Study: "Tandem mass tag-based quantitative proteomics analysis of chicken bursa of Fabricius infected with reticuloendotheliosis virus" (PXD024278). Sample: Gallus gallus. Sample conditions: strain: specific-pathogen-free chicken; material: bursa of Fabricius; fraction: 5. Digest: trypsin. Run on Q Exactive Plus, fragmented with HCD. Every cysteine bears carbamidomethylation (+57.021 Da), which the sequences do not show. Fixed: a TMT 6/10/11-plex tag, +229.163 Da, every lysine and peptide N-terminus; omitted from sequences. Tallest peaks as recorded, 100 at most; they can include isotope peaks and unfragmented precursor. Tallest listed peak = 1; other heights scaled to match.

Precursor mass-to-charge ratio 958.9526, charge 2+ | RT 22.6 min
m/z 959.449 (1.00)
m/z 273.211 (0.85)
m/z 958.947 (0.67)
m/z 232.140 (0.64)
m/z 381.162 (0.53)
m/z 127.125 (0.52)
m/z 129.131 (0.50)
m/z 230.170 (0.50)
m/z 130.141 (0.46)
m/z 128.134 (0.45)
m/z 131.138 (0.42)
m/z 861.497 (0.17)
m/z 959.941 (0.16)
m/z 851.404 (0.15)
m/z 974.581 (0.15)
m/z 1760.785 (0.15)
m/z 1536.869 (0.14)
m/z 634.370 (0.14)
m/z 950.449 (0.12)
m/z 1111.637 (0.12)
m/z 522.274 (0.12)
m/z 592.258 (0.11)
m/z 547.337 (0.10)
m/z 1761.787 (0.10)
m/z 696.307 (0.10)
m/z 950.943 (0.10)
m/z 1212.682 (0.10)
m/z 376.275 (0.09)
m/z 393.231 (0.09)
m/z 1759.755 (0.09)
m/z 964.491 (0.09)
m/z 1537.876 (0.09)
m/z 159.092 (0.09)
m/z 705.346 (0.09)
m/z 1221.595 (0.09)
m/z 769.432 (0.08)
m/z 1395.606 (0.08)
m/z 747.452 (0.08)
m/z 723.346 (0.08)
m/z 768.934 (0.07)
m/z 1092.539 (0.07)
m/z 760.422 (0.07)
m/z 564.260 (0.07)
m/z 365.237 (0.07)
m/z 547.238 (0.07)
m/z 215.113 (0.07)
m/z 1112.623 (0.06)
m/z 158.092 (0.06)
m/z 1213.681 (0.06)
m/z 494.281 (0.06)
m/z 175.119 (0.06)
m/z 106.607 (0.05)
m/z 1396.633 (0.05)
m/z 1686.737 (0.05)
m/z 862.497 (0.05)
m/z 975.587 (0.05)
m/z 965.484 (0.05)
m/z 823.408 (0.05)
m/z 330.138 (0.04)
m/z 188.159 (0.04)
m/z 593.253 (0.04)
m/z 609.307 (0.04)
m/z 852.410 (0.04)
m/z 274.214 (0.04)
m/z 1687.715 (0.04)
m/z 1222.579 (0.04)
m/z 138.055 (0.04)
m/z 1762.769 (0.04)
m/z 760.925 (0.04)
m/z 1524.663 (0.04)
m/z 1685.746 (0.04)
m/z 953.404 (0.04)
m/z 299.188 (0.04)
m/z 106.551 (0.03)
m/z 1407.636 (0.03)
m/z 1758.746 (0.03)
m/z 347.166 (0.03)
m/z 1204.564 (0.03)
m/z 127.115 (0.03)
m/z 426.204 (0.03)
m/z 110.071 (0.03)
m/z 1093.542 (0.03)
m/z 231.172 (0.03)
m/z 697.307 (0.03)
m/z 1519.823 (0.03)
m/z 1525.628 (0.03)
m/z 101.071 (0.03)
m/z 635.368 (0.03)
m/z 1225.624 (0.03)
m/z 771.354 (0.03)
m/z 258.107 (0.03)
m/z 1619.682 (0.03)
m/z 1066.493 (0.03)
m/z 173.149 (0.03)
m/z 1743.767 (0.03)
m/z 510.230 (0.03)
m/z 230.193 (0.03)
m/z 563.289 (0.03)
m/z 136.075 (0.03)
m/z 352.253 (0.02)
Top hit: YESNQLQEWYDGR (99%)
Molecular formula: C82[13C]4H122N21[15N]O28
Calculated mass: 1915.8903 Da
Precursor mass error: +0.2 ppm
Matched intensity: 58%
Residues whose order the peaks leave open: none
Interpreted peaks:
prec++ iso1	959.449
prec++	958.947
y2+	232.140
tag reporter	127.125
tag reporter	129.131
cleaved tag	230.170
tag reporter	130.141
tag reporter	128.134
tag reporter	131.138
b5+	851.404
b2+	522.274
y5+	696.307
b1+	393.231
b6+	964.491
immonium W	159.092
b4-H2O+	705.346
b8+	1221.595
b4+	723.346
b7+	1092.539
a1+	365.237
y2-NH3+	215.113
y1-NH3+	158.092
a2+	494.281
y1+	175.119
b11+ iso1	1686.737
a5+	823.408
y3-NH3+	330.138
b3+	609.307
b5+ iso1	852.410
y12+	1524.663
b11+	1685.746
y7+	953.404
y3+	347.166
b8-NH3+	1204.564
b7+ iso1	1093.542
cleaved tag iso1	231.172
y5+ iso1	697.307
immonium Q	101.071
y8+	1066.493
y4+	510.230
immonium Y	136.075